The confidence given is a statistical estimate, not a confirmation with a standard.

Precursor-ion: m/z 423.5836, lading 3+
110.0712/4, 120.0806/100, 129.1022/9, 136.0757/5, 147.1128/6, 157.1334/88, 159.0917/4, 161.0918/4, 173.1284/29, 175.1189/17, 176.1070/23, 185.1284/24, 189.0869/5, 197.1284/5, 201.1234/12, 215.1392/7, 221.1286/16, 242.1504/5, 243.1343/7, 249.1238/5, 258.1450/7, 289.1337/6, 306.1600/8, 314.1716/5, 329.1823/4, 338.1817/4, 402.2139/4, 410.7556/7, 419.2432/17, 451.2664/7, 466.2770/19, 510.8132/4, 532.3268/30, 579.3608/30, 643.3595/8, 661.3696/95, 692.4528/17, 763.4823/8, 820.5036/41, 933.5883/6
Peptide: FTSLGAIIYRK (prob. 99%)
Mods: none
Elemental formula: C60H97N15O15
Error: +0.1 ppm
Share of listed intensity explained: 39%
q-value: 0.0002
Order taken from the database: F1-T2, A6-I7, Y9-R10
Peak assignments: 120.0806: imm. F | 129.1022: y1-H2O+ | 136.0757: imm. Y | 147.1128: y1+ | 221.1286: a2+ | 242.1504: internal LGA | 249.1238: b2+ | 258.1450: internal SLG | 329.1823: internal SLGA | 410.7556: y7++ | 466.2770: y3+ | 510.8132: y9++ | 579.3608: y4+ | 763.4823: y6+ | 820.5036: y7+ | 933.5883: y8+

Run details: Protease used: trypsin. Tandem mass spectra were obtained on Orbitrap Exploris 480 by means of HCD fragmentation.